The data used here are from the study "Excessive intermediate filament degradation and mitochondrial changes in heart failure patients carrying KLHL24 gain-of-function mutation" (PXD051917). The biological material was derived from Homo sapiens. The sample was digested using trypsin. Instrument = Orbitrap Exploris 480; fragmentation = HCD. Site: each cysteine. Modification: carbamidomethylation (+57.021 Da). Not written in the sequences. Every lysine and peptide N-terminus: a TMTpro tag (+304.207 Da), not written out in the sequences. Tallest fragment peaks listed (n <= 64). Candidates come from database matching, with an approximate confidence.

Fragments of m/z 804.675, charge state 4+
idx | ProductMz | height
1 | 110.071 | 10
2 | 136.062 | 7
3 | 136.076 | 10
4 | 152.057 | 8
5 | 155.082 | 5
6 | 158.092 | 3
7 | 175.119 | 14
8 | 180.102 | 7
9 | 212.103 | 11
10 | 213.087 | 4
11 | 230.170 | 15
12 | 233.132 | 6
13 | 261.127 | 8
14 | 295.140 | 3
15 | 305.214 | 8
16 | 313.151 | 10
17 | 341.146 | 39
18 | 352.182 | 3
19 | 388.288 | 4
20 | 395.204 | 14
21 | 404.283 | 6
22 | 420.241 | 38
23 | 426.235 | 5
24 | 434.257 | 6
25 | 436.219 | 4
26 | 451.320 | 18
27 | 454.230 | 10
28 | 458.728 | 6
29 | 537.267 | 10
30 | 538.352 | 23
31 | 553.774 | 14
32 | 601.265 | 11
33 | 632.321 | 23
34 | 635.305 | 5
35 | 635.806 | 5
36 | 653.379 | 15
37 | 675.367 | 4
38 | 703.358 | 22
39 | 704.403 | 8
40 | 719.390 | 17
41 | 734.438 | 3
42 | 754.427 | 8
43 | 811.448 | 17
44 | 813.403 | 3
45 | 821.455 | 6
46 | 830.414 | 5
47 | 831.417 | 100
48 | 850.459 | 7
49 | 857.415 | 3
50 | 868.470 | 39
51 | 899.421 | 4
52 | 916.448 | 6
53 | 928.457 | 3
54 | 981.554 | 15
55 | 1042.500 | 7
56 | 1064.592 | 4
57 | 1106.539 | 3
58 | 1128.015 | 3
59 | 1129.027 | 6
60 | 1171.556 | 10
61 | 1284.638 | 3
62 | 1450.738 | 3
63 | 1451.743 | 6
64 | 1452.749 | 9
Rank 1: EPNAEVPRPIPHIGPDYIPTEEERR
Reliability: 90%
Other contenders: none
Modified residues: only the fixed ones
Monoisotopic mass: 3214.6696 Da
Matched intensity: 12%
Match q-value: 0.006
From protein: OCIA domain-containing protein 1 (OCIAD1, Q9NX40)
Protein positions: 9-33
Protein's organism: Homo sapiens
Measured neutral mass: 3214.671 Da
Labelled peaks:
110.07 imm(H)
136.08 imm(Y)
158.09 y1-NH3
175.12 y1
305.21 whole tag
434.26 b1
458.73 y7 2+
675.37 b16 3+
704.40 b10 2+
821.46 b12 2+
899.42 y7-NH3
916.45 y7
Looks chimeric with: RGEENTDYVNASFIDGYR (3+), giving y3 395.20, y7 857.42, y8 928.46, y9 1042.50, b7 1106.54